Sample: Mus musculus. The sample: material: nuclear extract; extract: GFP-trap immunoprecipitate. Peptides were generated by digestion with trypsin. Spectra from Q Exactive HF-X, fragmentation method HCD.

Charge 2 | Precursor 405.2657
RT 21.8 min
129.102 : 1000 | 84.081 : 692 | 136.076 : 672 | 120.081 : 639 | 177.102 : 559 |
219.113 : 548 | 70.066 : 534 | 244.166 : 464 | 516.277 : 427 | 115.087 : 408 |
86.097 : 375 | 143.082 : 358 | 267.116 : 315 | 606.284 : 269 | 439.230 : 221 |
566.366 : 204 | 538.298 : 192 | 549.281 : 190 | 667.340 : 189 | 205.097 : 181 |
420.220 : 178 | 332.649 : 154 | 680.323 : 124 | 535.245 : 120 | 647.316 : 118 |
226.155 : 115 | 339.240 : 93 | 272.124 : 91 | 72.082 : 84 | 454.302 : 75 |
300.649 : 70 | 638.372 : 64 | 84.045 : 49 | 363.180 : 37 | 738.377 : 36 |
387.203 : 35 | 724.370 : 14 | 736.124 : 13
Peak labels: 70.066 (immonium P), 84.081 (immonium K-NH3), 86.097 (immonium L/I), 129.102 (y1-H2O), 226.155 (b2), 244.166 (y2), 339.240 (b3), 566.366 (b5)
Likeliest peptide: KPILNPK
Chance of being right: 75%
Precursor neutral mass: 808.517 Da